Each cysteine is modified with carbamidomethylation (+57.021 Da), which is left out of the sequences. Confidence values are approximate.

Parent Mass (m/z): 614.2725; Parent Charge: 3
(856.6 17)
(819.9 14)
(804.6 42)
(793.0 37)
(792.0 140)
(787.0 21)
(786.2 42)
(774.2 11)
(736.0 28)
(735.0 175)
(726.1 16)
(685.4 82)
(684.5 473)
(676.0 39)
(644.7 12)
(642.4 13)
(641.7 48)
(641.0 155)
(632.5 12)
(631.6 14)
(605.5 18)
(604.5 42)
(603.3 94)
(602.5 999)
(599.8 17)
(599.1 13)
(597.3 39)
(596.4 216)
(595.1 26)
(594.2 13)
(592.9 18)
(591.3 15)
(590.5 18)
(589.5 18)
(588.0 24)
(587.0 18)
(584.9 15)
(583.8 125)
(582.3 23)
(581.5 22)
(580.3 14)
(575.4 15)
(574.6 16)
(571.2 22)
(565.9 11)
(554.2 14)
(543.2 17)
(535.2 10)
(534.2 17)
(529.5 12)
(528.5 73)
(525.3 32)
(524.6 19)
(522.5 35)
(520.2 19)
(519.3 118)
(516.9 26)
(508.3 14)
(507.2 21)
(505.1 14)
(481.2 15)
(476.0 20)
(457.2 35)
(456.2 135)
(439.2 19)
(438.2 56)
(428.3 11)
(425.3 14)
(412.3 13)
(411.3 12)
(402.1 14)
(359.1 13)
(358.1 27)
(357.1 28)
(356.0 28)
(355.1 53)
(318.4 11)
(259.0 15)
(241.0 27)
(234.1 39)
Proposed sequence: EENTSNESTDVTKGDSK [very strong]
PTMs: none
Elemental formula: C71H117N21O36
Monoisotopic mass: 1839.7970 Da
Cleavages seen: 7 of 16
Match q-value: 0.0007
From protein: Histone acetyltransferase p300 (EP300, Q09472)
Protein's organism: Homo sapiens
Neutral mass: 1839.796 Da
Order not shown by the fragments: S8-D15, S16-K17
Peak labels:
m/z 684.5: y13^2
m/z 735.0: y14^2
m/z 641.0: y12^2
m/z 792.0: y15^2
m/z 456.2: b4-H2O
m/z 583.8: y11^2
m/z 519.3: y10^2
m/z 355.1: b3-H2O
m/z 786.2: b7-H2O
m/z 234.1: y2
m/z 241.0: b2-H2O
m/z 787.0: b7-H2O 13C

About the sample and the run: The peptides come from proteins digested with trypsin. Mass spectrometer: LTQ Orbitrap Elite. Fragmentation method: CID. Fragment m/z values are accurate only to about 0.5.